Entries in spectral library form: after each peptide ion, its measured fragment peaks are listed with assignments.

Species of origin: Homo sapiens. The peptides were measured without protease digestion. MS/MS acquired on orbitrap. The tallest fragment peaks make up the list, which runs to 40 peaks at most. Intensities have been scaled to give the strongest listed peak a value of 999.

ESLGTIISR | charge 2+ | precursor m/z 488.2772
* {70.065, 97}
* {72.082, 96}
* {74.097, 60}
* {84.046, 37} [immonium E-H2O]
* {86.097, 784} [immonium L/I]
* {89.061, 42}
* {102.056, 68} [a1]
* {120.081, 37}
* {129.103, 47}
* {133.086, 43}
* {157.134, 54}
* {159.077, 42} [GT internal]
* {171.077, 71}
* {173.129, 72} [SL-CO internal]
* {175.120, 123} [y1]
* {185.129, 56}
* {189.088, 83} [a2]
* {199.072, 155} [b2-H2O]
* {201.124, 43} [SL internal]
* {217.082, 102} [b2]
* {254.151, 50}
* {262.152, 159} [y2]
* {266.151, 56}
* {294.146, 46}
* {312.155, 97} [b3-H2O]
* {369.179, 40} [b4-H2O]
* {375.235, 433} [y3]
* {431.253, 37}
* {452.214, 148}
* {470.228, 47} [b5-H2O]
* {537.307, 55}
* {565.302, 43}
* {589.369, 276} [y5]
* {628.379, 350} [y6-H2O]
* {635.399, 202}
* {646.389, 999} [y6]
* {692.374, 219}
* {741.464, 141} [y7-H2O]
* {759.476, 257} [y7]
* {846.507, 36} [y8]
Match probability: 99%

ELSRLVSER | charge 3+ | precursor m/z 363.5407
* {84.040, 55}
* {86.097, 639} [immonium L/I]
* {102.056, 48} [a1]
* {112.087, 71} [immonium R-NH3]
* {115.087, 36}
* {116.071, 23}
* {129.066, 23}
* {141.066, 25}
* {158.092, 74} [y1-NH3]
* {173.129, 57}
* {175.120, 309} [y1]
* {189.087, 56} [SE-CO internal]
* {197.129, 179}
* {202.120, 23}
* {215.139, 111} [a2]
* {217.082, 64} [SE internal]
* {218.330, 21}
* {225.123, 32} [b2-H2O]
* {227.115, 44}
* {234.632, 22} [b4-H2O^2+]
* {287.136, 23} [y2-NH3]
* {304.163, 48} [y2]
* {337.209, 27}
* {374.167, 31} [y3-NH3]
* {391.194, 939} [y3]
* {414.736, 35} [y7-H2O^2+]
* {428.300, 20}
* {440.262, 36}
* {444.257, 31}
* {450.246, 273}
* {468.257, 999} [b4-H2O]
* {487.268, 17}
* {490.263, 157} [y4]
* {553.347, 193}
* {581.343, 389} [b5-H2O]
* {603.350, 59} [y5]
* {742.424, 20} [y6-NH3]
* {759.448, 106} [y6]
* {846.480, 898} [y7]
* {959.565, 117} [y8]
Match probability: 99%

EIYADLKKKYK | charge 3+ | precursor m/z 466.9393
* {102.056, 20} [a1]
* {129.066, 86}
* {129.102, 213} [y1-H2O]
* {130.086, 21} [y1-NH3]
* {136.076, 488} [immonium Y]
* {147.113, 50} [y1]
* {197.129, 446}
* {207.113, 77} [YA-CO internal]
* {215.139, 159} [a2]
* {225.124, 33} [b2-H2O]
* {235.108, 48} [YA internal]
* {242.186, 19} [LK internal]
* {257.197, 23} [KK internal]
* {292.166, 16} [y2-H2O]
* {310.177, 48} [y2]
* {350.135, 90} [YAD internal]
* {380.555, 20}
* {388.185, 25} [b3-H2O]
* {420.259, 16} [y3-H2O]
* {435.224, 14}
* {438.273, 35} [y3]
* {460.933, 17} [precursor-H2O^3+]
* {463.220, 14} [IYAD internal]
* {548.357, 27} [y4-H2O]
* {566.367, 74} [y4]
* {676.452, 19}
* {694.463, 67} [y5]
* {776.466, 15}
* {789.534, 87}
* {807.544, 243} [y6]
* {847.500, 54}
* {865.513, 24}
* {904.550, 85} [y7-H2O]
* {922.576, 265} [y7]
* {975.596, 208} [y8-H2O]
* {993.599, 571} [y8]
* {1010.562, 71}
* {1028.577, 74}
* {1138.664, 345} [y9-H2O]
* {1156.674, 999} [y9]
Match probability: 99%

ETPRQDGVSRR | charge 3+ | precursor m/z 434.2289
* {102.056, 18} [a1]
* {110.072, 14}
* {112.088, 19} [immonium R-NH3]
* {129.102, 26}
* {140.071, 35}
* {158.081, 13}
* {175.119, 63} [y1]
* {185.092, 41}
* {203.103, 24} [a2]
* {213.087, 17} [b2-H2O]
* {373.193, 11}
* {401.228, 35} [y3-NH3]
* {409.218, 10} [y7^2+]
* {418.252, 20} [y3]
* {457.744, 14}
* {497.253, 14}
* {518.774, 12}
* {526.789, 29} [y9-H2O^2+]
* {574.342, 341} [y5]
* {709.322, 38} [b6-H2O]
* {727.337, 92} [b6]
* {766.346, 14} [b7-H2O]
* {956.500, 17} [y8-NH3]
* {1010.548, 26}
* {1028.562, 20}
* {1053.558, 280} [y9-NH3]
* {1070.584, 133} [y9]
* {1108.553, 16} [b10-H2O]
* {1126.563, 37} [b10]
* {1127.605, 57}
* {1144.574, 36}
* {1153.618, 24} [y10-H2O]
* {1171.630, 91} [y10]
* {1238.642, 29}
* {1246.613, 12}
* {1256.652, 111}
* {1264.650, 79}
* {1282.665, 577}
* {1300.680, 999} [precursor]
Match probability: 99%

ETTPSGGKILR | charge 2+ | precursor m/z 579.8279
* {129.102, 21}
* {136.076, 66}
* {175.120, 54} [y1]
* {185.092, 51} [PS internal]
* {195.077, 23}
* {201.124, 49}
* {203.103, 23} [a2]
* {213.087, 80} [b2-H2O]
* {231.098, 24} [b2]
* {268.129, 32}
* {296.125, 34}
* {314.135, 67} [b3-H2O]
* {411.665, 43}
* {464.782, 83} [y9^2+]
* {465.274, 60}
* {570.315, 72}
* {610.245, 26}
* {643.424, 83} [y6]
* {711.380, 20}
* {730.454, 156} [y7]
* {798.392, 24}
* {809.500, 25} [y8-H2O]
* {822.324, 68}
* {825.460, 37}
* {827.510, 999} [y8]
* {842.496, 89}
* {884.536, 21}
* {910.545, 114} [y9-H2O]
* {912.492, 31}
* {928.560, 42} [y9]
* {929.551, 26}
* {930.509, 31}
* {1015.480, 35}
* {1028.586, 61}
* {1041.511, 38}
* {1059.521, 371}
* {1078.575, 23}
* {1122.627, 35}
* {1140.632, 255}
* {1157.636, 844}
Match probability: 99%